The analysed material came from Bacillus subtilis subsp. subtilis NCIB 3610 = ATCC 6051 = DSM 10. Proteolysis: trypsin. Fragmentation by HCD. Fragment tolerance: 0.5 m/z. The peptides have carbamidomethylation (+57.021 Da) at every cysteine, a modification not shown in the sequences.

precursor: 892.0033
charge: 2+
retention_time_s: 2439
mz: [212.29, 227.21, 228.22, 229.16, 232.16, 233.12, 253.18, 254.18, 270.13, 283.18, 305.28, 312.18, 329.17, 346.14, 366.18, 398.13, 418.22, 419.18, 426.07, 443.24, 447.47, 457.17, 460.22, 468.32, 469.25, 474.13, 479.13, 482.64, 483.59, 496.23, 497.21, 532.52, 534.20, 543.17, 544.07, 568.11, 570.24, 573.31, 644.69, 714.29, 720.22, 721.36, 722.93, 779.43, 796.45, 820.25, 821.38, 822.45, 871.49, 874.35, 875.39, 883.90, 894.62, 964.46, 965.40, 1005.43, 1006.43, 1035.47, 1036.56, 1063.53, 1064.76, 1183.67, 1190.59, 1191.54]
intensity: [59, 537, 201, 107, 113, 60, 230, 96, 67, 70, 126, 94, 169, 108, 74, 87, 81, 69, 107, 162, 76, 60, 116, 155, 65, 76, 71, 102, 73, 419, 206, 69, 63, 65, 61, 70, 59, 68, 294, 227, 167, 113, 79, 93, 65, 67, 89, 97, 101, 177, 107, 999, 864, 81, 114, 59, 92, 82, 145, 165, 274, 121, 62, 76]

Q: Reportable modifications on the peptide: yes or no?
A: No, none.

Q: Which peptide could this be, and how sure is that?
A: LIIRPGQDAVFLNNGR (0.99)

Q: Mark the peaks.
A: b2 227.21; y2 232.16; a3 312.18; y3-NH3 329.17; y3 346.14; y4-NH3 443.24; y4 460.22; a4 468.32; b4-NH3 479.13; b4 496.23; y5 573.31; y6 720.22; parent-NH3^2+ 883.90; b9 964.46; y9 1005.43; b10 1063.53; y11 1190.59

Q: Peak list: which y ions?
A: y2, y3, y4, y5, y6, y9 and y11.

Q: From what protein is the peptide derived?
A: Uncharacterized protein YdjI (ydjI, O34789), residues 37 to 52.

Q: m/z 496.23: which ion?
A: Ion: b4. m/z: 496.23. Corresponds to the first 4 residues (LIIR), charge 1+.